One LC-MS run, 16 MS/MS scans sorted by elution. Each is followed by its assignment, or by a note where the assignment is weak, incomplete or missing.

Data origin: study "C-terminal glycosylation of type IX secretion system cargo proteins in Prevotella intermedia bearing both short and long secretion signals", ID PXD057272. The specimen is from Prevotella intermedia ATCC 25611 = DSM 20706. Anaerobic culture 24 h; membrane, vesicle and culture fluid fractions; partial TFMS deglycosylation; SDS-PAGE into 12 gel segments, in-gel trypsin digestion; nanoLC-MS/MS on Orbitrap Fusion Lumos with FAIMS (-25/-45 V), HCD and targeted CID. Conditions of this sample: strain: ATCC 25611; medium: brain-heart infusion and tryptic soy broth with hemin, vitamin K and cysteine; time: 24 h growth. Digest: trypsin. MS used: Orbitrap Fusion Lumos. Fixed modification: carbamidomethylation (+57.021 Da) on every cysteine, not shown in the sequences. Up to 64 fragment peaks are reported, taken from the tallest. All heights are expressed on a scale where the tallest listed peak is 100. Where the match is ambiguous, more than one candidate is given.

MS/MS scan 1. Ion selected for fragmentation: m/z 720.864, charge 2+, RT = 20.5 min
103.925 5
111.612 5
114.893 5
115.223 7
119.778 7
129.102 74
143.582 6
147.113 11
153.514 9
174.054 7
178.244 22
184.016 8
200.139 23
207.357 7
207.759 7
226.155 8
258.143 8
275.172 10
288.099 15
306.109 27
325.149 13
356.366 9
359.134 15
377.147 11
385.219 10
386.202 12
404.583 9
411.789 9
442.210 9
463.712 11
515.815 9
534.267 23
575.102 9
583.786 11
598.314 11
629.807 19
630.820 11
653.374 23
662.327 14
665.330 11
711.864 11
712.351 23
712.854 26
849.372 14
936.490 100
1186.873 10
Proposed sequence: W[Dioxidation]SAKPADHLQQK (0.90)
Marked peaks: [(147.113, "y1+"), (275.172, "y2+"), (653.374, "y5+"), (936.490, "y8+"), (306.109, "b2+"), (377.147, "b3+"), (583.786, "b10++"), (129.102, "y1-H2O+"), (258.143, "y2-NH3+"), (385.219, "y3-H2O+"), (386.202, "y3-NH3+"), (288.099, "b2-H2O+"), (359.134, "b3-H2O+"), (711.864, "precursor-H2O++"), (712.351, "precursor-NH3++"), (534.267, "int(PADHL)"), (662.327, "int(PADHLQ)"), (712.854, "precursor-NH3++ M+1")]

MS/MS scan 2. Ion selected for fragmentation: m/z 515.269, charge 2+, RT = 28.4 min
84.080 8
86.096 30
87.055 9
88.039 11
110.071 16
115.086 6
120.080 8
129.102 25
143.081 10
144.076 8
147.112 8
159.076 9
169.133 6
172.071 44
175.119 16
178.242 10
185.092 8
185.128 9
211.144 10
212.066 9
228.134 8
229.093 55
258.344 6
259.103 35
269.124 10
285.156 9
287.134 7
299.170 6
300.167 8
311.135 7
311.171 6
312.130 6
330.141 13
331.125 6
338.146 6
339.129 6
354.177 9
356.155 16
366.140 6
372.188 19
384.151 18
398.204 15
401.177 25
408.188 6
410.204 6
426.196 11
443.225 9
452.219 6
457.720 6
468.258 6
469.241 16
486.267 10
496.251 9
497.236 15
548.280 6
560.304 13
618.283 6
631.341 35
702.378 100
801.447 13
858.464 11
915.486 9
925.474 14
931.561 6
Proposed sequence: NGGVAAE[Methyl]IER (0.55); or NGGVAAEIE[Methyl]R (0.30)
Marked peaks under the best match: [(175.119, "y1+"), (560.304, "y4+"), (631.341, "y5+"), (702.378, "y6+"), (801.447, "y7+"), (858.464, "y8+"), (915.486, "y9+"), (172.071, "b2+"), (229.093, "b3+"), (287.134, "y2-NH3+"), (212.066, "b3-NH3+"), (311.135, "b4-NH3+"), (452.219, "b6-H2O+"), (87.055, "a1+"), (144.076, "a2+"), (115.086, "int(AA-CO)"), (143.081, "int(AA)"), (228.134, "int(GVA)"), (285.156, "int(GGVA)"), (299.170, "int(GVAA)"), (86.096, "Imm-L/I")]

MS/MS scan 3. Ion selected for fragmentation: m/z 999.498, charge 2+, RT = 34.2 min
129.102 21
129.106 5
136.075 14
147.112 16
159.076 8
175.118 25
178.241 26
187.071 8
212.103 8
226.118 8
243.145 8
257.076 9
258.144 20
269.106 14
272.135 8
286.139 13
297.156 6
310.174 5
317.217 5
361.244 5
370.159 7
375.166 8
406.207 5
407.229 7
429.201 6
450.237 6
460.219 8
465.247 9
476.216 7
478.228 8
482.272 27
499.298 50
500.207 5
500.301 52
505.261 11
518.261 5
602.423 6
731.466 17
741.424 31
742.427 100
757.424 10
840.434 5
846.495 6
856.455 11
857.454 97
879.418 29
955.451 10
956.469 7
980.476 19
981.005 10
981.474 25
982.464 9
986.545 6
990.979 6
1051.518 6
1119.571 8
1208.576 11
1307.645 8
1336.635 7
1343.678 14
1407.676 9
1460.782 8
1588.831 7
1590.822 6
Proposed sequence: GEVYNKVDLTP[Oxidation]NFTQEK (0.70)
Marked peaks: [(147.112, "y1+"), (505.261, "y4+"), (879.418, "y7+"), (1208.576, "y10+"), (1307.645, "y11+"), (187.071, "b2+"), (286.139, "b3+"), (1119.571, "b10+"), (129.102, "y1-H2O+"), (159.076, "a2+"), (258.144, "a3+"), (990.979, "precursor-NH3++"), (136.075, "Imm-Y")]

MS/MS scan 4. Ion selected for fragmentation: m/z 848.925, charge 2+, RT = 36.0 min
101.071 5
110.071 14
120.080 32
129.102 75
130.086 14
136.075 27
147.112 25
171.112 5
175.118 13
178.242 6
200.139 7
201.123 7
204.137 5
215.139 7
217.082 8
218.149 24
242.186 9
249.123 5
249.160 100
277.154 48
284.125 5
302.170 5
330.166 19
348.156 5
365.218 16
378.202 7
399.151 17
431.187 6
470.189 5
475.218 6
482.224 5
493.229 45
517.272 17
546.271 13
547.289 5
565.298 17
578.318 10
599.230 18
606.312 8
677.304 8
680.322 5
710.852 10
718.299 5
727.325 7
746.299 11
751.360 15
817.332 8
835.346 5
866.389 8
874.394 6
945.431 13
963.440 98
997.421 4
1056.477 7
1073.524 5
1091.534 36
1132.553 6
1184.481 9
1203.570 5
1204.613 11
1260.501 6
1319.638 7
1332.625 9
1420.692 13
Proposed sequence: no confident match

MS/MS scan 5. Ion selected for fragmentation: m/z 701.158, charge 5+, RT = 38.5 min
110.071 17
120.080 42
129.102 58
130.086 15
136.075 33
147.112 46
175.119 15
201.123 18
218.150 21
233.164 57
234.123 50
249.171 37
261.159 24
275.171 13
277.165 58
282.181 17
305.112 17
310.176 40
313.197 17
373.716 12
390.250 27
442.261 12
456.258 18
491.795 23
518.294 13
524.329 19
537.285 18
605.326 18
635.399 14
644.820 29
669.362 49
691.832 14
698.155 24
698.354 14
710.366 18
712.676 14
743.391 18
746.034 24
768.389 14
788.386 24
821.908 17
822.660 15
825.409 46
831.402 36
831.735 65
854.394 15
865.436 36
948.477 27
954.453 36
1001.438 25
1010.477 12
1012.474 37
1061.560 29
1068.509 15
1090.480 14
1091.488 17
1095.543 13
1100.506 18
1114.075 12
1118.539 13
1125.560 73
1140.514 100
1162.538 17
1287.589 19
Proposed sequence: GVRPPKEFVEQVE[Methyl]SRPYDVLNSEEAREEAK (0.25); or GVRPPKEFVEQVESRPYD[Methyl]VLNSEEAREEAK (0.05)
Marked peaks under the best match: [(147.112, "y1+"), (218.150, "y2+"), (1162.538, "y10+"), (1068.509, "y18++"), (712.676, "y18+++"), (788.386, "y20+++"), (831.402, "y21+++"), (313.197, "b3+"), (635.399, "b6+"), (456.258, "b8++"), (1114.075, "b19++"), (1095.543, "b28+++"), (130.086, "y1-NH3+"), (201.123, "y2-NH3+"), (373.716, "b7-H2O++"), (129.102, "a2+"), (120.080, "Imm-F"), (136.075, "Imm-Y"), (831.735, "y21+++ M+1")]

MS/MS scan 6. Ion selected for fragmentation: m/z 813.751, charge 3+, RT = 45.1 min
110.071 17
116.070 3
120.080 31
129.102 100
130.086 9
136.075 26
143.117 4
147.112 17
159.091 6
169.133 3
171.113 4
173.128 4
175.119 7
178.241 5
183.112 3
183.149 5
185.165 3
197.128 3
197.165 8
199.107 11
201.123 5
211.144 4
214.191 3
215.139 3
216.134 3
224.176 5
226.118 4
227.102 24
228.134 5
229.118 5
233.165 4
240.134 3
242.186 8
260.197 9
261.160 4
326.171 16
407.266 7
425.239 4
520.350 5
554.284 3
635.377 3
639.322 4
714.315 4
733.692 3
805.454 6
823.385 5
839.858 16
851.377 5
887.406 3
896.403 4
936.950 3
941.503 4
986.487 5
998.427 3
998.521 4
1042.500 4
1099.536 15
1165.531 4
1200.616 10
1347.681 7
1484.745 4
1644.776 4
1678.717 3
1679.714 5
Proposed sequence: KIPEVVECHFTTGE[Methyl]YDLFIK (0.85)
Marked peaks: [(147.112, "y1+"), (260.197, "y2+"), (407.266, "y3+"), (520.350, "y4+"), (635.377, "y5+"), (941.503, "y7+"), (998.521, "y8+"), (1200.616, "y10+"), (1347.681, "y11+"), (1484.745, "y12+"), (1644.776, "y13+"), (887.406, "y14++"), (936.950, "y15++"), (986.487, "y16++"), (1099.536, "y18++"), (242.186, "b2+"), (129.102, "y1-H2O+"), (130.086, "y1-NH3+"), (1042.500, "y17-NH3++"), (224.176, "b2-H2O+"), (214.191, "a2+"), (326.171, "int(PEV)"), (425.239, "int(PEVV)"), (554.284, "int(PEVVE)"), (714.315, "int(PEVVEC)"), (110.071, "Imm-H"), (120.080, "Imm-F"), (136.075, "Imm-Y")]

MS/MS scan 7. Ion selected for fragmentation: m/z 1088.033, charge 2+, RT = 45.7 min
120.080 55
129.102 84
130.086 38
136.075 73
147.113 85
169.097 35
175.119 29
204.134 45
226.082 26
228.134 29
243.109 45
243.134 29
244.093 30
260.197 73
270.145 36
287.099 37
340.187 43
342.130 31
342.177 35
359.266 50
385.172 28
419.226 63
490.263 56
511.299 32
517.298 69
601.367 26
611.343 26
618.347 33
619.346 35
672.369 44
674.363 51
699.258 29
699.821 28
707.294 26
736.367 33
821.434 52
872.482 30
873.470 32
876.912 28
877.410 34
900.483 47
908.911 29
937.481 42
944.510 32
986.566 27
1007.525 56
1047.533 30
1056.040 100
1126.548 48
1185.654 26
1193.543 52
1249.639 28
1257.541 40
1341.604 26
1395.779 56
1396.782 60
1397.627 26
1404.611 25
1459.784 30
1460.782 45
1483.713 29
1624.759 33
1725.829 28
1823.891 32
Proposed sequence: VSDQDGNPIELASIM[Oxidation]VASQGK (0.90)
Marked peaks: [(147.113, "y1+"), (204.134, "y2+"), (419.226, "y4+"), (490.263, "y5+"), (736.367, "y7+"), (1007.525, "y10+"), (1249.639, "y12+"), (1459.784, "y14+"), (937.481, "y18++"), (129.102, "y1-H2O+"), (130.086, "y1-NH3+"), (672.369, "y7-CH4SO+"), (872.482, "y9-CH4SO+"), (1185.654, "y12-CH4SO+"), (1395.779, "y14-CH4SO+"), (169.097, "b2-H2O+"), (699.258, "b7-NH3+"), (1056.040, "precursor-CH4SO++"), (287.099, "int(DGN)"), (340.187, "int(PIE)"), (611.343, "int(PIELAS)"), (1396.782, "y14-CH4SO+ M+1"), (1460.782, "y14+ M+1")]
Further peaks fit a co-eluting peptide: RPSVAYFCM[Oxidation]EFGLNQVLK (2+, m/z 1088.04): y2+ 260.197, y3+ 359.266, b5+ 511.299, y5+ 601.367, b6+ 674.363, b7+ 821.434, b10+ 1257.541, b11+ 1404.611

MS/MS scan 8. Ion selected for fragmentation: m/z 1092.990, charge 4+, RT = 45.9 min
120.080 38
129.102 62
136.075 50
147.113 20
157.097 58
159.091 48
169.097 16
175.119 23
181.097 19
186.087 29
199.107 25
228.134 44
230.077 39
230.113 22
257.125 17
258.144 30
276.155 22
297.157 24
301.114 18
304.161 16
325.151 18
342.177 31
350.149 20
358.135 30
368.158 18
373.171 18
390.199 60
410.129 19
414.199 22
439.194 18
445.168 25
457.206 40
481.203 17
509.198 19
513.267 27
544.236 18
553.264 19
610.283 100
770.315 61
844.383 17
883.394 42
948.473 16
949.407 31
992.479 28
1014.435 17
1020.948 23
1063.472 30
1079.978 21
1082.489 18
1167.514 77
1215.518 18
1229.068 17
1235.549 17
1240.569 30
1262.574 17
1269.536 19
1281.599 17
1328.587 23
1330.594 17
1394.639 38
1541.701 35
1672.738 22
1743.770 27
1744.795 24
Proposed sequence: unknown

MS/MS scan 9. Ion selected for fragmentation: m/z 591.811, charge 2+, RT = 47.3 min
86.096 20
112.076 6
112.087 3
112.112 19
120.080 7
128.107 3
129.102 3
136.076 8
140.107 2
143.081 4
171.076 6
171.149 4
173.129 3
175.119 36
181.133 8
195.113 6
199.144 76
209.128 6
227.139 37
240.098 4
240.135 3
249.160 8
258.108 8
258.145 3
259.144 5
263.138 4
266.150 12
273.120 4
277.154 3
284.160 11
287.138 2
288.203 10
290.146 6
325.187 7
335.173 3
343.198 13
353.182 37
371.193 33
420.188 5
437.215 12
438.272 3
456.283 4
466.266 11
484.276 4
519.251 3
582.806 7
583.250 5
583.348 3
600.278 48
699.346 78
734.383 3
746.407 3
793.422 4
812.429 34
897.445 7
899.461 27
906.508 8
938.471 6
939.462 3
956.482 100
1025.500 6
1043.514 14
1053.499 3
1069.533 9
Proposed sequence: [Delta:H(2)C(2)]-LSGSIVYFDR (0.80)
Marked peaks: [(175.119, "y1+"), (290.146, "y2+"), (437.215, "y3+"), (600.278, "y4+"), (699.346, "y5+"), (812.429, "y6+"), (899.461, "y7+"), (956.482, "y8+"), (1043.514, "y9+"), (140.107, "b1+"), (227.139, "b2+"), (284.160, "b3+"), (371.193, "b4+"), (484.276, "b5+"), (583.348, "b6+"), (746.407, "b7+"), (273.120, "y2-NH3+"), (420.188, "y3-NH3+"), (583.250, "y4-NH3+"), (938.471, "y8-H2O+"), (939.462, "y8-NH3+"), (1025.500, "y9-H2O+"), (209.128, "b2-H2O+"), (266.150, "b3-H2O+"), (353.182, "b4-H2O+"), (466.266, "b5-H2O+"), (112.112, "a1+"), (199.144, "a2+"), (343.198, "a4+"), (456.283, "a5+"), (582.806, "precursor-H2O++"), (240.135, "int(GSI-H2O)"), (258.145, "int(GSI)"), (263.138, "int(VY)"), (86.096, "Imm-L/I"), (112.087, "Imm-R-NH3"), (120.080, "Imm-F"), (136.076, "Imm-Y")]

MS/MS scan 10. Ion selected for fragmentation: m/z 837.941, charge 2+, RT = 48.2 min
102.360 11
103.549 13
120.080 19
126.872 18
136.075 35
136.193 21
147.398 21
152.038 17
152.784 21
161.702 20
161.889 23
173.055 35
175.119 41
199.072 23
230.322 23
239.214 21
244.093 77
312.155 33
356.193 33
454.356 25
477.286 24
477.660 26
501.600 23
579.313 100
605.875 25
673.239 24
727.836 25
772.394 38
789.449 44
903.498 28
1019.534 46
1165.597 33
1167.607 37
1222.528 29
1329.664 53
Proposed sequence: unknown

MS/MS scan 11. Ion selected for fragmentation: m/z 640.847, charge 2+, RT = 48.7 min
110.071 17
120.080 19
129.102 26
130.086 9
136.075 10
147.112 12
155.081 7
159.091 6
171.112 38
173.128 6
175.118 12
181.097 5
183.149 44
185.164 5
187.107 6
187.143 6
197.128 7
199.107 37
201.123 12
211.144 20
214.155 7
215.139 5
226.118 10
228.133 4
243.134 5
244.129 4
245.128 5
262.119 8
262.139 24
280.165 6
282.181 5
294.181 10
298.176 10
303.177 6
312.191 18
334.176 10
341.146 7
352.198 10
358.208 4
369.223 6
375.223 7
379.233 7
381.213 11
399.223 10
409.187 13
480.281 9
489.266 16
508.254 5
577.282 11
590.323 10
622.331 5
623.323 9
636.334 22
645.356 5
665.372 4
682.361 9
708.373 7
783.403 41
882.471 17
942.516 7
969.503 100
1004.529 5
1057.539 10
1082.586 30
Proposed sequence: TPISVFFNIDK (0.99)
Marked peaks: [(147.112, "y1+"), (262.139, "y2+"), (375.223, "y3+"), (489.266, "y4+"), (636.334, "y5+"), (783.403, "y6+"), (882.471, "y7+"), (969.503, "y8+"), (1082.586, "y9+"), (590.323, "y10++"), (199.107, "b2+"), (312.191, "b3+"), (399.223, "b4+"), (645.356, "b6+"), (129.102, "y1-H2O+"), (130.086, "y1-NH3+"), (244.129, "y2-H2O+"), (181.097, "b2-H2O+"), (294.181, "b3-H2O+"), (381.213, "b4-H2O+"), (480.281, "b5-H2O+"), (171.112, "a2+"), (173.128, "int(IS-CO)"), (183.149, "int(PI-CO)"), (187.107, "int(SV)"), (201.123, "int(IS)"), (211.144, "int(PI)"), (228.133, "int(NI)"), (262.119, "int(FN)"), (280.165, "int(PIS-H2O)"), (298.176, "int(PIS)"), (334.176, "int(SVF)"), (409.187, "int(FFN)"), (508.254, "int(VFFN)"), (120.080, "Imm-F")]

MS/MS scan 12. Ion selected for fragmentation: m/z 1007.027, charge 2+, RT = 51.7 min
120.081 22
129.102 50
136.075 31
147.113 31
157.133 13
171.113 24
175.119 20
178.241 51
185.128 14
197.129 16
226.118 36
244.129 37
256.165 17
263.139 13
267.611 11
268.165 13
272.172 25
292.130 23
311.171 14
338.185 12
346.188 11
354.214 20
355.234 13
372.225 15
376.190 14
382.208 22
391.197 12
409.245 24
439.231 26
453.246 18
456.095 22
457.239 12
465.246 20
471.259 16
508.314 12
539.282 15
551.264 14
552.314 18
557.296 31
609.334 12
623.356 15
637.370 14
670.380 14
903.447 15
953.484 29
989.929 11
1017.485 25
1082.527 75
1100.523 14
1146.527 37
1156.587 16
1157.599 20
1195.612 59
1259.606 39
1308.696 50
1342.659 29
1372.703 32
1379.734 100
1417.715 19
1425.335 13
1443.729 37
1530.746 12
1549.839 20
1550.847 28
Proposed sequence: VAAGTGIALLENFM[Oxidation]K[Acetyl]TYR (0.90)
Marked peaks: [(175.119, "y1+"), (338.185, "y2+"), (439.231, "y3+"), (609.334, "y4+"), (903.447, "y6+"), (1017.485, "y7+"), (1146.527, "y8+"), (1259.606, "y9+"), (1372.703, "y10+"), (1443.729, "y11+"), (171.113, "b2+"), (457.239, "b6+"), (953.484, "y7-CH4SO+"), (1082.527, "y8-CH4SO+"), (1195.612, "y9-CH4SO+"), (1308.696, "y10-CH4SO+"), (1379.734, "y11-CH4SO+"), (1549.839, "y13-CH4SO+"), (382.208, "b5-H2O+"), (552.314, "b7-H2O+"), (623.356, "b8-H2O+"), (355.234, "int(GIAL)"), (120.081, "Imm-F"), (136.075, "Imm-Y"), (1550.847, "y13-CH4SO+ M+1")]

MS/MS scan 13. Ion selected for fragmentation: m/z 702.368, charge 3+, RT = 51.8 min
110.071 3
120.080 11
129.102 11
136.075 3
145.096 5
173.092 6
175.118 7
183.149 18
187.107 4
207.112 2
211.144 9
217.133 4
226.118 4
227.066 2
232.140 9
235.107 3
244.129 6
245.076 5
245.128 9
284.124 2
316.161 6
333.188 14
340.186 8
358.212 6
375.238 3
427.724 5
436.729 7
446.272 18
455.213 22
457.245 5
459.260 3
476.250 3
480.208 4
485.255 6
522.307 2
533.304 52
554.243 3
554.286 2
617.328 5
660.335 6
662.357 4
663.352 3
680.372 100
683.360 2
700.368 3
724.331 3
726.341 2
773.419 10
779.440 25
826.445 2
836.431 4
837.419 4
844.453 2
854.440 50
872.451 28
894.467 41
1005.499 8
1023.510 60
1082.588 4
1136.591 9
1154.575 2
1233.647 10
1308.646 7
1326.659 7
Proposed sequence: ATDKPVLM[Oxidation]PIEDVFSITGR (0.70)
Marked peaks: [(175.118, "y1+"), (232.140, "y2+"), (333.188, "y3+"), (446.272, "y4+"), (533.304, "y5+"), (680.372, "y6+"), (779.440, "y7+"), (894.467, "y8+"), (1023.510, "y9+"), (1136.591, "y10+"), (1233.647, "y11+"), (617.328, "y11++"), (173.092, "b2+"), (872.451, "b8+"), (436.729, "b8++"), (485.255, "b9++"), (1082.588, "b10+"), (1326.659, "b12+"), (316.161, "y3-NH3+"), (662.357, "y6-H2O+"), (1005.499, "y9-H2O+"), (854.440, "b8-H2O+"), (427.724, "b8-H2O++"), (476.250, "b9-H2O++"), (1308.646, "b12-H2O+"), (145.096, "a2+"), (844.453, "a8+"), (183.149, "int(PI-CO)"), (207.112, "int(FS-CO)"), (211.144, "int(PI)"), (227.066, "int(ED-H2O)"), (235.107, "int(FS)"), (244.129, "int(DK)"), (245.076, "int(ED)"), (340.186, "int(PIE)"), (455.213, "int(PIED)"), (457.245, "int(PVLM[Oxidation])"), (554.286, "int(PIEDV)"), (120.080, "Imm-F")]

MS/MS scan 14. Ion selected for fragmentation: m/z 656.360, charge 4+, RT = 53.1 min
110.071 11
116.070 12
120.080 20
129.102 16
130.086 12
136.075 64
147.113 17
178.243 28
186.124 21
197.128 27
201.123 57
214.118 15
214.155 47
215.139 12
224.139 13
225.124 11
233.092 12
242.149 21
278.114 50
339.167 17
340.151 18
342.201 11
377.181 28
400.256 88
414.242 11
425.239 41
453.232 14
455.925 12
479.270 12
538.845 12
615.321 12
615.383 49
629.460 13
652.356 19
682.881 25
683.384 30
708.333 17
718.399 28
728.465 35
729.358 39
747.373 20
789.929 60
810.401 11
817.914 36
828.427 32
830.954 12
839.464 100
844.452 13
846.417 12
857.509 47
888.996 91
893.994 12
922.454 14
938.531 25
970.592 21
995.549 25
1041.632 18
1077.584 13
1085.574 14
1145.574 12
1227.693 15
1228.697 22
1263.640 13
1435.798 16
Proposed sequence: unknown

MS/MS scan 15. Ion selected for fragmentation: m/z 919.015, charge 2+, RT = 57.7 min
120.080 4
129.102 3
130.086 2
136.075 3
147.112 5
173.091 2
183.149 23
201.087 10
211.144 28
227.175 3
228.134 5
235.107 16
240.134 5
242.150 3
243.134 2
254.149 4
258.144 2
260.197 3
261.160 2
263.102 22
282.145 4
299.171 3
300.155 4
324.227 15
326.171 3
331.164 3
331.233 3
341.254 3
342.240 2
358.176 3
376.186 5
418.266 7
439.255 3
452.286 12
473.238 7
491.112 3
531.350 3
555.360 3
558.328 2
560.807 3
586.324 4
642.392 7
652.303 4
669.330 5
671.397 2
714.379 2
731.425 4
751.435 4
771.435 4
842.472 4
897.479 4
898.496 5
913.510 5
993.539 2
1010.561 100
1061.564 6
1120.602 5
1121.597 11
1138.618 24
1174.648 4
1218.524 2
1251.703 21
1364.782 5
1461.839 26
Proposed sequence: DFLPILQPAAESGRPLL (0.99)
Marked peaks: [(342.240, "y3+"), (555.360, "y5+"), (642.392, "y6+"), (771.435, "y7+"), (842.472, "y8+"), (913.510, "y9+"), (1010.561, "y10+"), (1138.618, "y11+"), (1251.703, "y12+"), (1364.782, "y13+"), (1461.839, "y14+"), (731.425, "y14++"), (263.102, "b2+"), (376.186, "b3+"), (473.238, "b4+"), (586.324, "b5+"), (227.175, "y2-H2O+"), (324.227, "y3-H2O+"), (993.539, "y10-NH3+"), (1120.602, "y11-H2O+"), (1121.597, "y11-NH3+"), (560.807, "y11-H2O++"), (358.176, "b3-H2O+"), (235.107, "a2+"), (558.328, "a5+"), (173.091, "int(AE-CO)"), (183.149, "int(LP-CO)"), (201.087, "int(AE)"), (211.144, "int(LP)"), (240.134, "int(PAA)"), (242.150, "int(LQ)"), (261.160, "int(FL)"), (452.286, "int(PILQ)"), (120.080, "Imm-F")]

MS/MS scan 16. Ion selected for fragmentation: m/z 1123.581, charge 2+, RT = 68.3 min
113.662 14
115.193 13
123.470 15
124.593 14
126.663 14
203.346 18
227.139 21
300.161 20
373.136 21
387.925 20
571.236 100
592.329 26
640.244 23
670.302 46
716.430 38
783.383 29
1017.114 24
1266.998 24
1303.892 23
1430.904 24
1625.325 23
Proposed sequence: [Acetyl]-LADNDVIAVDAYEVLVNVSGK (0.40)
Marked peaks: [(716.430, "y7+"), (227.139, "b2+"), (571.236, "b5+"), (670.302, "b6+"), (783.383, "b7+")]